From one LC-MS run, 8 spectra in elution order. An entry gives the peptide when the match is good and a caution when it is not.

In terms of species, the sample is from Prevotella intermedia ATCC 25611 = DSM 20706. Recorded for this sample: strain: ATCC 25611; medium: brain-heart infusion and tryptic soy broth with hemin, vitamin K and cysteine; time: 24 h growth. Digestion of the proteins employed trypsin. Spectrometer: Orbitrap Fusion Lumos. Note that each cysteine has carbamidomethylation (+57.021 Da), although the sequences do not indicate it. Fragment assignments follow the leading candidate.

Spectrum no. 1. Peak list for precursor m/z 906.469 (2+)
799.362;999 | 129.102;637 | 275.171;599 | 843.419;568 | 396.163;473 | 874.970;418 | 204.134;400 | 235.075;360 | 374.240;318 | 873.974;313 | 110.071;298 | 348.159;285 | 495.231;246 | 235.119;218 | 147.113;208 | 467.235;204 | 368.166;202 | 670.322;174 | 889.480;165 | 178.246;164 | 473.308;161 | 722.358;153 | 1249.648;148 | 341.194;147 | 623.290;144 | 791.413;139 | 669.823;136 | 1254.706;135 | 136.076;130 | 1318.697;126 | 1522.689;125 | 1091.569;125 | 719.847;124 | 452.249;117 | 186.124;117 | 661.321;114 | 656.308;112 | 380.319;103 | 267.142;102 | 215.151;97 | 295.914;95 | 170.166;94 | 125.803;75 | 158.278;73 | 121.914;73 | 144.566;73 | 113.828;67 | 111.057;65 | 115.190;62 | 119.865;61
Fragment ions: none made
First choice: not identified
Measured neutral mass: 1810.923 Da
Several fragments fit a peptide of similar m/z: SGNHVQVIM[Oxidation]NAEKLEK [z=2] - y1 147.113, b4 396.163, b5 495.231, b6 623.290, b7 722.358, y11 1318.697

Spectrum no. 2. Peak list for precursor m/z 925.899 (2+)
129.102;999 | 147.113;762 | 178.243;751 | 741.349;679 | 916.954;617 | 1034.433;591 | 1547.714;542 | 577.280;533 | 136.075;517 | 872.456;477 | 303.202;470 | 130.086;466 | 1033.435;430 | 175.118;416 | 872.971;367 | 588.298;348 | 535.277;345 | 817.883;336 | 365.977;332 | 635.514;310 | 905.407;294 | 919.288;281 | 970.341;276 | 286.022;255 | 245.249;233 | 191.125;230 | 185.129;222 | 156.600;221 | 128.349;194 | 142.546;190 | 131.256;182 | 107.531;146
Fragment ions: none made
First choice: no peptide assigned
Measured neutral mass: 1849.783 Da

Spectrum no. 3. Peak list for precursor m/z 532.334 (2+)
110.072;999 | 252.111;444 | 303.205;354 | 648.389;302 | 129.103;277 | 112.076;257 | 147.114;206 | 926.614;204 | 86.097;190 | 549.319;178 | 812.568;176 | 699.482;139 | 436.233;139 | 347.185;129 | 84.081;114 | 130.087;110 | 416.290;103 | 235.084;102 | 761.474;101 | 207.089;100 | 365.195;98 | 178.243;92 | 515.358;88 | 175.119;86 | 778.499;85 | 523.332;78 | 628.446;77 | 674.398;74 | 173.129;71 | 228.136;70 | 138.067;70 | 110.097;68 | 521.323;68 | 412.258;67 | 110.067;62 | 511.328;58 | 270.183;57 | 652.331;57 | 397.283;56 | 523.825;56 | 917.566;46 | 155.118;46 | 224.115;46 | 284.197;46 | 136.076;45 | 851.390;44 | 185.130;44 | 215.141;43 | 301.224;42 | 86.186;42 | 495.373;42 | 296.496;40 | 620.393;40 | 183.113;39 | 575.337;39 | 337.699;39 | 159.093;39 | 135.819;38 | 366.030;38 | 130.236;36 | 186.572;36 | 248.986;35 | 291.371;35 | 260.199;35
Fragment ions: none made
First choice: no reliable match
Measured neutral mass: 1062.653 Da

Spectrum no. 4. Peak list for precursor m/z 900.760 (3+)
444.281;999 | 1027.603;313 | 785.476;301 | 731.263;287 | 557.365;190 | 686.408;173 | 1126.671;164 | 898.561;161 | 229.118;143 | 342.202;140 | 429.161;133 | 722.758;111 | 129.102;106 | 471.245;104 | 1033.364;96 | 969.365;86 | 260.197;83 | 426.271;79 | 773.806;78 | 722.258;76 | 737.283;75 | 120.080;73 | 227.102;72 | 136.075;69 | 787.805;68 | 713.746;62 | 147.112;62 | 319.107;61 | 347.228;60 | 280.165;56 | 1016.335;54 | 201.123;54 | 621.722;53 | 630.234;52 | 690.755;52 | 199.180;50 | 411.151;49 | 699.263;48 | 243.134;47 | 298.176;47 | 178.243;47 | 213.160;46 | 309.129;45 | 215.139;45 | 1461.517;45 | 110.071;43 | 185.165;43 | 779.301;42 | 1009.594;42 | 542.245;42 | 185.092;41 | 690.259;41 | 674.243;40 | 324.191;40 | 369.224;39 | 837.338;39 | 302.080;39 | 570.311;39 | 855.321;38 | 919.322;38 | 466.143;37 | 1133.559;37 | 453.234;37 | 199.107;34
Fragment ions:
110.071: immonium H
129.102: y1-H2O
147.112: y1
185.092: internal PS
185.165: internal LV-CO
199.107: internal PE-CO
201.123: internal SL
213.160: internal LV
215.139: internal EI-CO
227.102: internal PE
229.118: internal DL
243.134: internal EI
260.197: y2
280.165: internal IPS-H2O
298.176: internal IPS
302.080: b3-NH3
309.129: internal GHN
319.107: b3
324.191: internal LVE-H2O
342.202: internal LVE
347.228: y3
426.271: y4-H2O
429.161: internal PESD
444.281: y4
466.143: b4
471.245: internal EIVE
542.245: internal PESDL
557.365: y5
621.722: b11-NH3^2
630.234: b11^2
686.408: y6
722.258: b13-H2O^2
722.758: b13-H2O^2+i
731.263: b13^2
785.476: y7
787.805: b14^2
837.338: b15^2
855.321: b8-CH4SO
898.561: y8
919.322: b8
969.365: b9-CH4SO
1009.594: y9-H2O
1016.335: b9-NH3
1027.603: y9
1033.364: b9
1126.671: y10
1461.517: b13
First choice: NGM[Oxidation]M[Oxidation]CVGHNPESDLVEIVEIPSLK 0.99
Taxon: Prevotella intermedia
Measured neutral mass: 2699.258 Da

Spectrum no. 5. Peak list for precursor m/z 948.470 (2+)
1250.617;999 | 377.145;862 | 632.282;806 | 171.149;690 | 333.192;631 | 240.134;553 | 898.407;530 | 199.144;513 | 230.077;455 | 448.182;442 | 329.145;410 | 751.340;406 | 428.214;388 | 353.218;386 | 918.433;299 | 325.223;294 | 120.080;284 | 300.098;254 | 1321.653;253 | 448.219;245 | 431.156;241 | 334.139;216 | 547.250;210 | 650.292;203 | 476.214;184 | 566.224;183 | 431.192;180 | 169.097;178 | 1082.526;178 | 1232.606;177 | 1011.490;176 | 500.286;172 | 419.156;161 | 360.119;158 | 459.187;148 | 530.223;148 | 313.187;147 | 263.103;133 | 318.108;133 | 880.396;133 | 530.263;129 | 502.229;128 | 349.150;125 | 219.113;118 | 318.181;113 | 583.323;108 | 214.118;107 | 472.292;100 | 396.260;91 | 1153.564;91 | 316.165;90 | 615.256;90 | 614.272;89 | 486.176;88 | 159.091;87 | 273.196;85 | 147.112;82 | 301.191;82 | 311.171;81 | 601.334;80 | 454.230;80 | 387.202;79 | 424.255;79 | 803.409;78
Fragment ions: none made
First choice: unassigned
Measured neutral mass: 1894.925 Da

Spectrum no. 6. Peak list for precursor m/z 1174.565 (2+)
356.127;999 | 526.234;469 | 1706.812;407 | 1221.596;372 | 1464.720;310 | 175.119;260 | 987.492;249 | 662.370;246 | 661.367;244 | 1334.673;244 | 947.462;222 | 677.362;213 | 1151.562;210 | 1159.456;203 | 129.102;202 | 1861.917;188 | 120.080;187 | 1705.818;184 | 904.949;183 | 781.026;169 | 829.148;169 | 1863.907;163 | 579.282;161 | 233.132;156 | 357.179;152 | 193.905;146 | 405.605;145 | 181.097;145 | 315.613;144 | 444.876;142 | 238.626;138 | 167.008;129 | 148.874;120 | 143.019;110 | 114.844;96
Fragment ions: none made
First choice: no peptide assigned
Measured neutral mass: 2347.115 Da

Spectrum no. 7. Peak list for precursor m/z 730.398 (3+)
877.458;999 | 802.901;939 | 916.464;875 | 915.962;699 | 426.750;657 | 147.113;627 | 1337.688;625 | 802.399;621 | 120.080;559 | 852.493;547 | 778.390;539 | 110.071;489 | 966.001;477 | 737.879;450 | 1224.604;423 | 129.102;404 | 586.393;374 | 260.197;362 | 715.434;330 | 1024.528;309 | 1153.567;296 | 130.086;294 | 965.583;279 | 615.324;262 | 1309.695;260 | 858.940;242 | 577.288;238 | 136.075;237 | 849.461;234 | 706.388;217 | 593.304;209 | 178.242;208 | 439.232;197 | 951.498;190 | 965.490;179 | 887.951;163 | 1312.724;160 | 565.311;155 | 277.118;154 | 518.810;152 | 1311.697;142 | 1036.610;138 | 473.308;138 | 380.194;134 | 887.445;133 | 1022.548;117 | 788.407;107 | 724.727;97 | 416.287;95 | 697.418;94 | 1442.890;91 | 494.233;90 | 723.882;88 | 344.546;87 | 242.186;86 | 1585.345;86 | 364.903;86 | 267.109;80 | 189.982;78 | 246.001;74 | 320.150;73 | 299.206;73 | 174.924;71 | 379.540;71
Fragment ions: none made
First choice: none found
Measured neutral mass: 2188.172 Da

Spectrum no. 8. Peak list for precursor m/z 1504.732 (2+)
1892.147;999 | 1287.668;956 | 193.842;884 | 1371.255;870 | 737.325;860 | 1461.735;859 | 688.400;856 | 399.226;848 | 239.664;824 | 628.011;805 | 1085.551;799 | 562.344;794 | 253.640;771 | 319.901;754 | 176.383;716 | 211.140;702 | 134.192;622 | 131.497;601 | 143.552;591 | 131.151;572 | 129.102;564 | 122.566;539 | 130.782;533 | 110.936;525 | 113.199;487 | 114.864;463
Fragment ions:
129.102: y1-H2O
399.226: b4
688.400: y6
1461.735: y14
First choice: DLGLMATTYGYVYVAQIAM[Oxidation]GADQAQTLK 0.60
Measured neutral mass: 3007.449 Da